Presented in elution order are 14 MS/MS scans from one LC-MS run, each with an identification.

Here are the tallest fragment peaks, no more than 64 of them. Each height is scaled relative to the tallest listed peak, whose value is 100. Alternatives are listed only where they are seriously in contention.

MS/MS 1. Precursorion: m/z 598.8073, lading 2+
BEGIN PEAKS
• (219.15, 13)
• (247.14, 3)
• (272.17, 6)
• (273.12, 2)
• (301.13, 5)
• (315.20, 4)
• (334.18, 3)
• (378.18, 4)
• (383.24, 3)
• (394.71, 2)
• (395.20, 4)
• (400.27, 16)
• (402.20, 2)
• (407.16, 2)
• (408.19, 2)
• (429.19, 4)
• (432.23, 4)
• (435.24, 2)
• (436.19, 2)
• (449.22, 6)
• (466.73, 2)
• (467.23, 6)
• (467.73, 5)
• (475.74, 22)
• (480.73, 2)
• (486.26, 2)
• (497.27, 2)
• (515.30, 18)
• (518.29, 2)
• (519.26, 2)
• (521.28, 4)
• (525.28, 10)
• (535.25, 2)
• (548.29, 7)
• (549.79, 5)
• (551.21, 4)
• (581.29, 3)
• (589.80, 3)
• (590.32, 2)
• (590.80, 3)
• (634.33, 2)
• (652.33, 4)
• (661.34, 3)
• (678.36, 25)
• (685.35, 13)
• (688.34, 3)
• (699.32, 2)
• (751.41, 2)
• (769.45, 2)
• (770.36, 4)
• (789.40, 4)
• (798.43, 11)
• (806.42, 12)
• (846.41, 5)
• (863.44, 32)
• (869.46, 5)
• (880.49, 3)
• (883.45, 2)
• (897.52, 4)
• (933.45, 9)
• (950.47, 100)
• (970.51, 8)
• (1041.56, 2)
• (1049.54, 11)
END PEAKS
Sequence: FVSGQYDKPR
Est. probability: 99%
Precursor error: +1.2 ppm
Measured neutral mass: 1195.600 Da
Annotated peaks: 219.15 [a2]; 247.14 [b2]; 272.17 [y2]; 273.12 [internal-SGQ]; 334.18 [b3]; 383.24 [y3-17]; 395.20 [y6-17^2]; 400.27 [y3]; 432.23 [y7^2]; 436.19 [internal-SGQY]; 466.73 [y8-18^2]; 467.23 [y8-17^2]; 475.74 [y8^2]; 515.30 [y4]; 519.26 [b5]; 525.28 [y9^2]; 589.80 [parent-18^2]; 661.34 [y5-17]; 678.36 [y5]; 789.40 [y6-17]; 806.42 [y6]; 846.41 [y7-17]; 863.44 [y7]; 933.45 [y8-17]; 950.47 [y8]; 1049.54 [y9]
Likely co-fragmented peptide: YHQVNGALPAK (2+, m/z 599.32): 301.13 [b2]; 315.20 [y3]; 429.19 [b3]; 699.32 [b6]; 769.45 [y8]; 770.36 [b7]; 883.45 [b8]; 897.52 [y9]

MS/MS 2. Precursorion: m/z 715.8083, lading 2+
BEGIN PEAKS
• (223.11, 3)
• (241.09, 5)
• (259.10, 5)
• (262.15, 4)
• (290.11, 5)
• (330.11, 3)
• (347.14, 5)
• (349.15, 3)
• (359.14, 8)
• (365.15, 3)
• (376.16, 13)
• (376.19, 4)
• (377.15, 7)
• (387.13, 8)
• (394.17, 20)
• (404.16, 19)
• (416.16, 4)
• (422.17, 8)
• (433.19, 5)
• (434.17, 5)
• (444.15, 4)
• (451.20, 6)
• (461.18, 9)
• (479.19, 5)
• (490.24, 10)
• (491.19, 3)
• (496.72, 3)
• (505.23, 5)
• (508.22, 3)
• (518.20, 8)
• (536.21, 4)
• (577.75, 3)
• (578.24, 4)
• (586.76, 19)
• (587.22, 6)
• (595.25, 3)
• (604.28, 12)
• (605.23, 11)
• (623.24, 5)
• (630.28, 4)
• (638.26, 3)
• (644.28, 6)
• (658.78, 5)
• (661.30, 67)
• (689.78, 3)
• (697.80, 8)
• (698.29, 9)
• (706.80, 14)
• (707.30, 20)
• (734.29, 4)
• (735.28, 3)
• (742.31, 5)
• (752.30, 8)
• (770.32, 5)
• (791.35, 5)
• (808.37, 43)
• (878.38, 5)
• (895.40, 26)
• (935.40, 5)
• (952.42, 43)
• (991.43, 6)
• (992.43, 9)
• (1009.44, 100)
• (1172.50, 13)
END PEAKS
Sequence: GGGSYGGSFGNNNSR
Est. probability: 99%
Precursor error: +3.5 ppm
Measured neutral mass: 1429.602 Da
Annotated peaks: 241.09 [b4-18]; 259.10 [b4]; 262.15 [y2]; 349.15 [internal-GGSF]; 365.15 [internal-GGSY]; 376.19 [y3]; 394.17 [a5]; 404.16 [b5-18]; 422.17 [b5]; 433.19 [internal-FGNN]; 451.20 [a6]; 461.18 [b6-18]; 479.19 [b6]; 490.24 [y4]; 505.23 [y10^2]; 508.22 [a7]; 518.20 [b7-18]; 536.21 [b7]; 577.75 [y11-18^2]; 578.24 [y11-17^2]; 586.76 [y11^2]; 595.25 [a8]; 604.28 [y5]; 605.23 [b8-18]; 623.24 [b8]; 630.28 [y12^2]; 644.28 [y6-17]; 658.78 [y13^2]; 661.30 [y6]; 706.80 [parent-18^2]; 707.30 [parent-17^2]; 742.31 [a9]; 752.30 [b9-18]; 770.32 [b9]; 791.35 [y7-17]; 808.37 [y7]; 878.38 [y8-17]; 895.40 [y8]; 935.40 [y9-17]; 952.42 [y9]; 991.43 [y10-18]; 992.43 [y10-17]; 1009.44 [y10]; 1172.50 [y11]

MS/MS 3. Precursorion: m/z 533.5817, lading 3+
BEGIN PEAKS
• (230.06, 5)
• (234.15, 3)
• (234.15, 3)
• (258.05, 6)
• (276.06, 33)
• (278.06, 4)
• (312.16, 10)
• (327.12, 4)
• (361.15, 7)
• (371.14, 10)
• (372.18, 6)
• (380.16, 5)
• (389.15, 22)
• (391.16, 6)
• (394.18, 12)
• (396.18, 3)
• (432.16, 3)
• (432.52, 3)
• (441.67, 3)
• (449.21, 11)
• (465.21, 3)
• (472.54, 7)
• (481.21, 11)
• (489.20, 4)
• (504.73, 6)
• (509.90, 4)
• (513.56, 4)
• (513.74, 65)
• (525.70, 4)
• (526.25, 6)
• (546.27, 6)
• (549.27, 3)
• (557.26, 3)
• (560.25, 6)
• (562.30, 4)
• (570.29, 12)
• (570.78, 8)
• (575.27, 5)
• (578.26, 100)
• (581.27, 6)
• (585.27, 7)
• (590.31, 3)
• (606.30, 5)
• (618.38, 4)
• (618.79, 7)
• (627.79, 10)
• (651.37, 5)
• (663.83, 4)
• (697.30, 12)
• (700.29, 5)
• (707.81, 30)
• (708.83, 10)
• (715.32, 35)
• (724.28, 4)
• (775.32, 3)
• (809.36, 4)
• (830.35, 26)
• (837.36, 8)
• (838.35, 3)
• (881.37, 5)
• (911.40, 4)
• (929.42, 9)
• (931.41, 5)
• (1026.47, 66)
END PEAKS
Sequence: AIC(cam)DLPVDHPSC(cam)SK
Est. probability: 99%
Precursor error: +0.3 ppm
Measured neutral mass: 1597.723 Da
Annotated peaks: 234.15 [y2]; 276.06 [internal-C(cam)D]; 312.16 [internal-PVD]; 389.15 [internal-IC(cam)D]; 394.18 [y3]; 449.21 [internal-PVDH]; 465.21 [y8^2]; 481.21 [y4]; 504.73 [y9-18^2]; 509.90 [y13^3]; 513.74 [y9^2]; 546.27 [internal-PVDHP]; 560.25 [y5-18]; 570.29 [y10^2]; 578.26 [y5]; 618.79 [y11-18^2]; 627.79 [y11^2]; 697.30 [y6-18]; 707.81 [y12^2]; 715.32 [y6]; 830.35 [y7]; 911.40 [y8-18]; 929.42 [y8]; 1026.47 [y9]

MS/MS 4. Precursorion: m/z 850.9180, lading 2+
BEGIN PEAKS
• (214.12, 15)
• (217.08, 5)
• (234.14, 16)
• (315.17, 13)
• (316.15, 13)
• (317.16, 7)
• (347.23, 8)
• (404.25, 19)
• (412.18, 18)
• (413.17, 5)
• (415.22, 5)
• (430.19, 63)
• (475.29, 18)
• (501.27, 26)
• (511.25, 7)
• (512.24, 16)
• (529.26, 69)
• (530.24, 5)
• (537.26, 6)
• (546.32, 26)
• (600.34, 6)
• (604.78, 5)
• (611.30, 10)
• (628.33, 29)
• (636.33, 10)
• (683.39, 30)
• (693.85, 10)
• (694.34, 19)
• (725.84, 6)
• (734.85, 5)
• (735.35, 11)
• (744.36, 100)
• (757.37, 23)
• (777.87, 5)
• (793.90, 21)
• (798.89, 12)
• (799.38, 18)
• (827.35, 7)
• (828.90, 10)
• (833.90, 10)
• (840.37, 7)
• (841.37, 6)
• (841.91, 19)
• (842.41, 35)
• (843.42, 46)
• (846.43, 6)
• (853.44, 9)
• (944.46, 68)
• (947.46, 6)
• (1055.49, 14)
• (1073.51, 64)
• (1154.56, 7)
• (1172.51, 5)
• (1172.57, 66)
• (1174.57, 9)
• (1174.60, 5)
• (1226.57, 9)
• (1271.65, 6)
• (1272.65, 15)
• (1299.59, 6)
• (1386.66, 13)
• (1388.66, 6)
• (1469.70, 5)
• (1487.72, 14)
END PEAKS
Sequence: NVTDVVETC(cam)HAAGISK
Est. probability: 99%
Precursor error: +0.9 ppm
Measured neutral mass: 1699.821 Da
Annotated peaks: 214.12 [b2]; 217.08 [internal-TD]; 234.14 [y2]; 315.17 [b3]; 347.23 [y3]; 404.25 [y4]; 412.18 [b4-18]; 413.17 [b4-17]; 415.22 [internal-VTDV]; 430.19 [b4]; 475.29 [y5]; 501.27 [a5]; 511.25 [b5-18]; 512.24 [b5-17]; 529.26 [b5]; 537.26 [y10^2]; 546.32 [y6]; 600.34 [a6]; 604.78 [b11-18^2]; 611.30 [b6-17]; 628.33 [b6]; 636.33 [y12^2]; 683.39 [y7]; 693.85 [y13^2]; 725.84 [b14-17^2]; 735.35 [y14-18^2]; 744.36 [y14^2]; 757.37 [b7]; 777.87 [b15^2]; 793.90 [y15^2]; 841.91 [parent-18^2]; 842.41 [parent-17^2]; 843.42 [y8]; 944.46 [y9]; 1055.49 [y10-18]; 1073.51 [y10]; 1154.56 [y11-18]; 1172.57 [y11]; 1226.57 [b11]; 1271.65 [y12]; 1386.66 [y13]; 1469.70 [y14-18]; 1487.72 [y14]

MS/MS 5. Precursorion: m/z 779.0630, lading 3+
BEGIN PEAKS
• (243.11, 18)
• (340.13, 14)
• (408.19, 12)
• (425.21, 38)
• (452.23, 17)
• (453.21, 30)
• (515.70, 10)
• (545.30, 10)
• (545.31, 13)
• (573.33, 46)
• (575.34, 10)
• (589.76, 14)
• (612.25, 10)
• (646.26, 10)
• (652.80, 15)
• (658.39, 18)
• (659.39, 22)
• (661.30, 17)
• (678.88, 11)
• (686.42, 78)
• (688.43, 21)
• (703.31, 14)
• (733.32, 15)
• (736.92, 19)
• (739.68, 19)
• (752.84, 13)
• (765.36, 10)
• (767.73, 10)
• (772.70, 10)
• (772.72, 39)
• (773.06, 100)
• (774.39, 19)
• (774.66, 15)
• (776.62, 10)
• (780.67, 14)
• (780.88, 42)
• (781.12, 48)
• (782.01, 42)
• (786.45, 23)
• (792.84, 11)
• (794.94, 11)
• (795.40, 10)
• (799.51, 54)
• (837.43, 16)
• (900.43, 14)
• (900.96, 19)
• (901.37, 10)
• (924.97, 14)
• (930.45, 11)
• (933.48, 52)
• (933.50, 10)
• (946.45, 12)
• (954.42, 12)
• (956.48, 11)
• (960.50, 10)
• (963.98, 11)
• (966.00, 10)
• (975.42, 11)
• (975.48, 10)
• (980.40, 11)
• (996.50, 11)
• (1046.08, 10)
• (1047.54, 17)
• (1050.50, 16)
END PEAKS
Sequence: QNNIYDDEKTSDLILQGQLK
Est. probability: 90%
Precursor error: -1.3 ppm
Measured neutral mass: 2334.167 Da
Annotated peaks: 243.11 [b2]; 340.13 [b3-17]; 452.23 [b4-18]; 453.21 [b4-17]; 573.33 [y5]; 686.42 [y6]; 703.31 [b12-18^2]; 736.92 [y13^2]; 773.06 [parent-18^3]; 799.51 [y7]; 924.97 [y16-17^2]; 933.48 [y16^2]

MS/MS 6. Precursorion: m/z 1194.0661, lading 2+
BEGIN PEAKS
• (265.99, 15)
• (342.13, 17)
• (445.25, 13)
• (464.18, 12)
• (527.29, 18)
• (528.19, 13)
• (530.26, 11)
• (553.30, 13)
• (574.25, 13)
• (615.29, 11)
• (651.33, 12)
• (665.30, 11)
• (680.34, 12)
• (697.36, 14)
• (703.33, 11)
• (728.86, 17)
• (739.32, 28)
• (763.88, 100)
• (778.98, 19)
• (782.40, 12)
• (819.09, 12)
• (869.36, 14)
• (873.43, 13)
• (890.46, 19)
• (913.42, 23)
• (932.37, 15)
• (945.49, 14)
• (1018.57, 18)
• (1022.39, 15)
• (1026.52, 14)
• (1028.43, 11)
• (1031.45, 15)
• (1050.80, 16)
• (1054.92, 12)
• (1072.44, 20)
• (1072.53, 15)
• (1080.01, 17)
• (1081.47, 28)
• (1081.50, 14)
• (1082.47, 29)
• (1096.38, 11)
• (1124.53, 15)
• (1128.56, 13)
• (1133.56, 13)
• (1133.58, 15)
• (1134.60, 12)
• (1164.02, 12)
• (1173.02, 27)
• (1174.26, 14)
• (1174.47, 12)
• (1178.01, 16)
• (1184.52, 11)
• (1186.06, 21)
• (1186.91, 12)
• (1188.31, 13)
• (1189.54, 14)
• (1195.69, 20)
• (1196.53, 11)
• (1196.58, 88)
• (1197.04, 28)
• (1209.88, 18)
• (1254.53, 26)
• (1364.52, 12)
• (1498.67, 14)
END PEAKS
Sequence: ILGENYSLKDPEDSFSC(cam)TVGR
Est. probability: 90%
Precursor error: +2.7 ppm
Measured neutral mass: 2386.118 Da
Annotated peaks: 527.29 [b5]; 680.34 [b12^2]; 728.86 [b13-18^2]; 873.43 [b8-17]; 890.46 [b8]; 913.42 [y8]; 1018.57 [b9]; 1028.43 [y9]; 1133.58 [b10]; 1254.53 [y11]

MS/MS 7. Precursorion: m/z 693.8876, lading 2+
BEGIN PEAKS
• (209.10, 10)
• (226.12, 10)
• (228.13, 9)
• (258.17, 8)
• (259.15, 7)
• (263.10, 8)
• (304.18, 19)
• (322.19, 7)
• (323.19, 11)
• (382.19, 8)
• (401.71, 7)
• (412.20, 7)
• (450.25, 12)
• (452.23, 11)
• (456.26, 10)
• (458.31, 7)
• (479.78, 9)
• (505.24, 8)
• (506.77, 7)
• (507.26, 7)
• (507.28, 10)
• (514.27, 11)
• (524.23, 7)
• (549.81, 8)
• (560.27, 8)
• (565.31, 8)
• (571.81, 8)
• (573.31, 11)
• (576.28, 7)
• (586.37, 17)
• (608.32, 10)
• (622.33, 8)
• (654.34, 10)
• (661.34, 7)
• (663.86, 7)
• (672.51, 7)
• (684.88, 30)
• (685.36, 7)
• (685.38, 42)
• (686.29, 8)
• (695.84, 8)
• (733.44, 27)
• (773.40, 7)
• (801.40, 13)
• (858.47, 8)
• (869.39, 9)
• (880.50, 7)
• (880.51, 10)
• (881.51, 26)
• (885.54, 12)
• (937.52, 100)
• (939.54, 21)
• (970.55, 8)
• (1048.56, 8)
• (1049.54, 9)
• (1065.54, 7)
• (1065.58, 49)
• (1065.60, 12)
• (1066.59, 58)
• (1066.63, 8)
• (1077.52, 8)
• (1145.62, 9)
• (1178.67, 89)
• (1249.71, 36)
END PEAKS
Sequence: HAIQGFFLNLAR
Est. probability: 99%
Precursor error: +2.8 ppm
Measured neutral mass: 1385.761 Da
Annotated peaks: 209.10 [b2]; 304.18 [b3-18]; 322.19 [b3]; 450.25 [b4]; 456.26 [y4-17]; 507.28 [b5]; 586.37 [y5]; 654.34 [b6]; 684.88 [parent-18^2]; 685.38 [parent-17^2]; 733.44 [y6]; 801.40 [b7]; 880.50 [y7]; 937.52 [y8]; 1048.56 [y9-17]; 1065.58 [y9]; 1066.59 [y9 M+1]; 1178.67 [y10]; 1249.71 [y11]

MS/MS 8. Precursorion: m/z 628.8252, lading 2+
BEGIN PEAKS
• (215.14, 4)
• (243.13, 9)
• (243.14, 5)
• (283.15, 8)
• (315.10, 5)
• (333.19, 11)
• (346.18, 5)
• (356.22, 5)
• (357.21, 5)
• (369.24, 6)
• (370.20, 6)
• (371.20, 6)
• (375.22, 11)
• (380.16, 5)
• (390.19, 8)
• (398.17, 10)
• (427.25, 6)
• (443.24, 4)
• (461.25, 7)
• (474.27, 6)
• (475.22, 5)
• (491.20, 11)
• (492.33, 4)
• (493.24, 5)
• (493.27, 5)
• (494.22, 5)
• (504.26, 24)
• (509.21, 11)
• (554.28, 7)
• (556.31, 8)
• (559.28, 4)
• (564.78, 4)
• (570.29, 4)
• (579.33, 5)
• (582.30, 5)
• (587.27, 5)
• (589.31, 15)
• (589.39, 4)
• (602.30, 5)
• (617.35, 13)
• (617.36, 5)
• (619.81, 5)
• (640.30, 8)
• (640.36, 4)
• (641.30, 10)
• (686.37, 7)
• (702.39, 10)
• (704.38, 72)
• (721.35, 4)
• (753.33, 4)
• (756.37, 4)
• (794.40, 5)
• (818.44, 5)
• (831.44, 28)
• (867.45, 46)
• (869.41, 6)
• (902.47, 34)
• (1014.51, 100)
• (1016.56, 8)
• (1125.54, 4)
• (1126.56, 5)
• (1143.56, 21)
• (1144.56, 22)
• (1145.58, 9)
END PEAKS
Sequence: IEFYSIELDK
Est. probability: 99%
Precursor error: +1.8 ppm
Measured neutral mass: 1255.636 Da
Annotated peaks: 215.14 [a2]; 243.13 [b2]; 357.21 [y3-18]; 375.22 [y3]; 390.19 [b3]; 398.17 [internal-FYS]; 504.26 [y4]; 617.35 [y5]; 619.81 [parent-18^2]; 640.30 [b5]; 686.37 [y6-18]; 704.38 [y6]; 867.45 [y7]; 1014.51 [y8]; 1125.54 [y9-18]; 1143.56 [y9]; 1144.56 [y9 M+1]

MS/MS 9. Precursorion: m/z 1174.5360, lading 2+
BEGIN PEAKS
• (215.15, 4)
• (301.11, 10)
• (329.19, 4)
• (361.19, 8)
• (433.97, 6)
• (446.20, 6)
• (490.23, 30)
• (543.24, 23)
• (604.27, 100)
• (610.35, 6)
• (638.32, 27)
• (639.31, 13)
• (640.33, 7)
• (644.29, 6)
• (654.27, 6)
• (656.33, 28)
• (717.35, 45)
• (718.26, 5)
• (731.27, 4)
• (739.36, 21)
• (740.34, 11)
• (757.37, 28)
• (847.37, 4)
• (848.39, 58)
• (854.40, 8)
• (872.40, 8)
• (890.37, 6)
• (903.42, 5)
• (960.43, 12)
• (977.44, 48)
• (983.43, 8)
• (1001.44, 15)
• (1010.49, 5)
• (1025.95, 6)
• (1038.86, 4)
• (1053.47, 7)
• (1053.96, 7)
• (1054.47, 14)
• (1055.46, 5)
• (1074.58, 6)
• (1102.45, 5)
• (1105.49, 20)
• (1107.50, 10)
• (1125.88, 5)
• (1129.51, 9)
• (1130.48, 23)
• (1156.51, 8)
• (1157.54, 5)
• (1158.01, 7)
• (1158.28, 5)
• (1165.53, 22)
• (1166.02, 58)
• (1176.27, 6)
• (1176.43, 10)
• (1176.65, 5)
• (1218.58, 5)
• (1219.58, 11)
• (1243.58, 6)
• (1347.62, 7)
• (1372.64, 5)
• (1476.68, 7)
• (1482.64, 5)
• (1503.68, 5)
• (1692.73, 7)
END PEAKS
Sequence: ELGENLTDEELQEMINEADR
Est. probability: 99%
Precursor error: +3.8 ppm
Measured neutral mass: 2347.057 Da
Annotated peaks: 301.11 [internal-GEN]; 361.19 [y3]; 490.23 [y4]; 543.24 [b5]; 604.27 [y5]; 638.32 [b6-18]; 639.31 [b6-17]; 656.33 [b6]; 717.35 [y6]; 739.36 [b7-18]; 740.34 [b7-17]; 757.37 [b7]; 848.39 [y7]; 854.40 [b8-18]; 872.40 [b8]; 903.42 [y15^2]; 960.43 [y16^2]; 977.44 [y8]; 983.43 [b9-18]; 1001.44 [b9]; 1053.47 [y18^2]; 1105.49 [y9]; 1130.48 [b10]; 1165.53 [parent-18^2]; 1166.02 [parent-17^2]; 1218.58 [y10]; 1243.58 [b11]; 1347.62 [y11]; 1476.68 [y12]; 1482.64 [b13-18]; 1692.73 [y14]

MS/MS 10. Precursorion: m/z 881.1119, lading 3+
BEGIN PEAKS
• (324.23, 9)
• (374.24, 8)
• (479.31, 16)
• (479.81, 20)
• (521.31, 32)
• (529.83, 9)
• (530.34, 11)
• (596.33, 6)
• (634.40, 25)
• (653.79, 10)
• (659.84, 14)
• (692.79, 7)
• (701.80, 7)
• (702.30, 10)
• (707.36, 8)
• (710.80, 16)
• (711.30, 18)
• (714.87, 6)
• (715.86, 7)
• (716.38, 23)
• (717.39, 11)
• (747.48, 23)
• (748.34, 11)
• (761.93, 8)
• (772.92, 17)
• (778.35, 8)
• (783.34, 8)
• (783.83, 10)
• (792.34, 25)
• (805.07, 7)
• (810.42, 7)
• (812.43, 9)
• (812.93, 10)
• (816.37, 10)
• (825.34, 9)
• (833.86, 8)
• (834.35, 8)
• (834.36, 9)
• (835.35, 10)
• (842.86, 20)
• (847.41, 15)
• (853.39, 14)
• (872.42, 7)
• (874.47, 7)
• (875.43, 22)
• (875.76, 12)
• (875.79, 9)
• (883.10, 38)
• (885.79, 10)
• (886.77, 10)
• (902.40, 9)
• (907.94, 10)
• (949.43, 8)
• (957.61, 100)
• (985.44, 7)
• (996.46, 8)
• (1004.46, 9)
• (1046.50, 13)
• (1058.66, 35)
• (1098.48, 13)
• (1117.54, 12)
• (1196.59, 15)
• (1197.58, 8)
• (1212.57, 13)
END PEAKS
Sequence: FHTSNDTTTSVDNYTPLLLFINK
Est. probability: 90%
Precursor error: +2.5 ppm
Measured neutral mass: 2640.314 Da
Annotated peaks: 324.23 [internal-PLL]; 374.24 [y3]; 479.31 [y8^2]; 521.31 [y4]; 529.83 [y9^2]; 530.34 [y9^2 M+1]; 634.40 [y5]; 653.79 [b12^2]; 701.80 [b13-18^2]; 702.30 [b6]; 710.80 [b13^2]; 711.30 [b13^2 M+1]; 717.39 [y12-17^2]; 747.48 [y6]; 783.34 [b14-18^2]; 783.83 [b14-17^2]; 792.34 [b14^2]; 833.86 [b15-18^2]; 834.35 [b15-17^2]; 834.36 [b15-18^2 M+1]; 842.86 [b15^2]; 875.43 [parent-17^3]; 957.61 [y8]; 1004.46 [b18^2]; 1058.66 [y9]

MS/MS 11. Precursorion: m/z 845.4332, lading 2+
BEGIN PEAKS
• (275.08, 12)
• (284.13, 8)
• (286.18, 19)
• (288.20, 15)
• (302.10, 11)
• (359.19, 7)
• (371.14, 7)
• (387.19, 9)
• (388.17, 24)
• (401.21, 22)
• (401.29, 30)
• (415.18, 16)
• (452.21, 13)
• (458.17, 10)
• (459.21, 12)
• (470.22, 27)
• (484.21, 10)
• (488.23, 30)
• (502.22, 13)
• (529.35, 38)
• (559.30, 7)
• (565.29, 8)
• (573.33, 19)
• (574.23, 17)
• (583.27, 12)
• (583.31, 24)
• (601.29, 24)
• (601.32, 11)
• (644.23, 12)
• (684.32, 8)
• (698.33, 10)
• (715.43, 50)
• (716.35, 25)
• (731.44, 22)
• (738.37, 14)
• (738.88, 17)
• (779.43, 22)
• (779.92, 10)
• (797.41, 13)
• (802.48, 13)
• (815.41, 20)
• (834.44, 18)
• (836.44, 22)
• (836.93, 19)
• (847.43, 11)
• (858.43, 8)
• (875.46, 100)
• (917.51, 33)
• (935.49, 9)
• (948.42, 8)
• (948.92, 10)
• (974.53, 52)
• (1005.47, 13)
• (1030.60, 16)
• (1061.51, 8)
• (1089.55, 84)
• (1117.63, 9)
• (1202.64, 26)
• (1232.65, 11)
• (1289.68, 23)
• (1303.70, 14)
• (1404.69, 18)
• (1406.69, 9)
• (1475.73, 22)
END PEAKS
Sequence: TIADSLDVC(cam)WQLLR
Est. probability: 99%
Precursor error: -2.2 ppm
Measured neutral mass: 1688.852 Da
Annotated peaks: 286.18 [b3]; 288.20 [y2]; 387.19 [internal-IADS]; 401.21 [b4]; 401.29 [y3]; 470.22 [b5-18]; 488.23 [b5]; 529.35 [y4]; 583.31 [b6-18]; 601.32 [b6]; 698.33 [b7-18]; 715.43 [y5]; 716.35 [b7]; 738.37 [y12^2]; 797.41 [b8-18]; 815.41 [b8]; 836.93 [parent-17^2]; 858.43 [y6-17]; 875.46 [y6]; 974.53 [y7]; 1089.55 [y8]; 1202.64 [y9]; 1289.68 [y10]; 1404.69 [y11]; 1475.73 [y12]

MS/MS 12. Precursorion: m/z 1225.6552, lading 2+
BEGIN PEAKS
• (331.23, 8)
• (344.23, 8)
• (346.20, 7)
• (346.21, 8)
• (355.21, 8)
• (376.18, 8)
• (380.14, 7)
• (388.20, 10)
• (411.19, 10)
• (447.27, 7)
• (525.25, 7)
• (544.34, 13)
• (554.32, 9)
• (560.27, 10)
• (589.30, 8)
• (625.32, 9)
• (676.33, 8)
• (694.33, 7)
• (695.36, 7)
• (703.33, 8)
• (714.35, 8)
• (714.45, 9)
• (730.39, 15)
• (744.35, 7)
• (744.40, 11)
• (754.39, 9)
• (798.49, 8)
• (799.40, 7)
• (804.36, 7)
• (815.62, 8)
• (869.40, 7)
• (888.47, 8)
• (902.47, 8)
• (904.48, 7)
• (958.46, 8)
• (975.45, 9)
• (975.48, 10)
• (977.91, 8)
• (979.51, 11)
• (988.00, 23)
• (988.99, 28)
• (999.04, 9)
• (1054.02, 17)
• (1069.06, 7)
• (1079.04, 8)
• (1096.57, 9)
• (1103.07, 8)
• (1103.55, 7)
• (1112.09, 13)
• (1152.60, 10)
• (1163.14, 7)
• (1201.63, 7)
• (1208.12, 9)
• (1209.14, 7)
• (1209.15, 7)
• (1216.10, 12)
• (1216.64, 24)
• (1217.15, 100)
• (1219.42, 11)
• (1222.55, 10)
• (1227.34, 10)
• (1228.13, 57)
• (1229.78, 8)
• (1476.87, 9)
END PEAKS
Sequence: QVNLSTSMNPIHLAETAVGLNLK
Est. probability: 90%
Precursor error: -1.7 ppm
Measured neutral mass: 2449.296 Da
Annotated peaks: 544.34 [y5]; 714.45 [y7]; 730.39 [b7]; 904.48 [y17^2]; 975.45 [b9]; 1103.07 [y21-18^2]; 1112.09 [y21^2]; 1152.60 [b22^2]; 1216.64 [parent-18^2]; 1217.15 [parent-17^2]

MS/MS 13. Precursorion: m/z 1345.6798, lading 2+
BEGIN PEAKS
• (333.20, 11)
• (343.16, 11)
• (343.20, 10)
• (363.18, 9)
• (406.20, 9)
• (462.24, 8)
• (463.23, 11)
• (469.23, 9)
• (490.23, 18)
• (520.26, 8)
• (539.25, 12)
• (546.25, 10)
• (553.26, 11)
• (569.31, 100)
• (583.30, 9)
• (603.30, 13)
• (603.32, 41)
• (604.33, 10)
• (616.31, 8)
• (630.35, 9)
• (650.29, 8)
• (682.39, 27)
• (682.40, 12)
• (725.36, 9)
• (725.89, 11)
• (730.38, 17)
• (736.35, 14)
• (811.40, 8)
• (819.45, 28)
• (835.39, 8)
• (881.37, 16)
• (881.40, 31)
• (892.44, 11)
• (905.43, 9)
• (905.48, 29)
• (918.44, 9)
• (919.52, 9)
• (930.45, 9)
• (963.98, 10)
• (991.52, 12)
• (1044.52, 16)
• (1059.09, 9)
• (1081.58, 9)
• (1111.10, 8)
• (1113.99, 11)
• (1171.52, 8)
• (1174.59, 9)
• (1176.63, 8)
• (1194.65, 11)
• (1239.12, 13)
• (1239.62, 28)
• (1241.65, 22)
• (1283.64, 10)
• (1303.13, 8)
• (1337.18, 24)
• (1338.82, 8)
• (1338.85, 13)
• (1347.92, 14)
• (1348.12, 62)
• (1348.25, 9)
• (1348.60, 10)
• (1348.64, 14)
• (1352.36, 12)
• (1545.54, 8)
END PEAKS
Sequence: NVEFIYDPLEEFLYVHIPHTSK
Est. probability: 90%
Precursor error: +0.8 ppm
Measured neutral mass: 2689.345 Da
Annotated peaks: 343.16 [b3]; 490.23 [b4]; 539.25 [internal-FIYD]; 553.26 [internal-EFIY]; 569.31 [y5]; 603.32 [b5]; 682.39 [y6]; 819.45 [y7]; 881.40 [b7]; 905.48 [y15^2]; 1044.52 [y17^2]; 1081.58 [y9]; 1174.59 [y19^2]; 1194.65 [y10]; 1239.12 [y20^2]; 1239.62 [y20^2 M+1]; 1337.18 [parent-17^2]

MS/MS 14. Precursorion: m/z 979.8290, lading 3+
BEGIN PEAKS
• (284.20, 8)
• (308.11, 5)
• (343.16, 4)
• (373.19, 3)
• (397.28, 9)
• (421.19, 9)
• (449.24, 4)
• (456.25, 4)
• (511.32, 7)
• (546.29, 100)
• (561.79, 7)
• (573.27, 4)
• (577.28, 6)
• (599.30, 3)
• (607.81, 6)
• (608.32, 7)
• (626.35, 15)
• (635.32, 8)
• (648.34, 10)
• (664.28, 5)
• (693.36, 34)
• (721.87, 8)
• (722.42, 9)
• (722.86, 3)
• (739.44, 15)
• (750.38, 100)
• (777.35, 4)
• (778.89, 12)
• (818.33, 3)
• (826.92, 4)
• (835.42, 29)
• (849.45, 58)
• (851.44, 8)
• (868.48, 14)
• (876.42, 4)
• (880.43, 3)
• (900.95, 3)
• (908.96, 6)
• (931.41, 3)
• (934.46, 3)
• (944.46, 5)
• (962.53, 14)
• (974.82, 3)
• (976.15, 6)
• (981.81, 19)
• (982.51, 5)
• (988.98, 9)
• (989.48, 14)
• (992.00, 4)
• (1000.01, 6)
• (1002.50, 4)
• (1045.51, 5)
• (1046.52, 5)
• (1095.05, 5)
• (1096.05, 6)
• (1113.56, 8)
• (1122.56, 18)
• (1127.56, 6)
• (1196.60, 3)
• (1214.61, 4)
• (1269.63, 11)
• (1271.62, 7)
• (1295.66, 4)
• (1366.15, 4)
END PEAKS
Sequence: AVVLNDIENMNVENLFC(cam)IVGFPNTSK
Est. probability: 90%
Precursor error: +8.1 ppm
Measured neutral mass: 2936.465 Da
Annotated peaks: 308.11 [internal-FC(cam)]; 343.16 [internal-LND]; 373.19 [internal-C(cam)IV]; 421.19 [internal-LFC(cam)]; 449.24 [y4]; 456.25 [internal-LNDI]; 546.29 [y5]; 561.79 [y10^2]; 635.32 [y11^2]; 693.36 [y6]; 750.38 [y7]; 849.45 [y8]; 962.53 [y9]; 1122.56 [y10]; 1269.63 [y11]

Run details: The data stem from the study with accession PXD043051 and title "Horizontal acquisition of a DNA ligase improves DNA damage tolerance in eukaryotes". The biological material was derived from Adineta vaga. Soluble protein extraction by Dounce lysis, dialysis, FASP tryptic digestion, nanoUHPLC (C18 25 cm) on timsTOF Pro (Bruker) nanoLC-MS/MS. Protease used: trypsin. The instrument used was timsTOF Pro.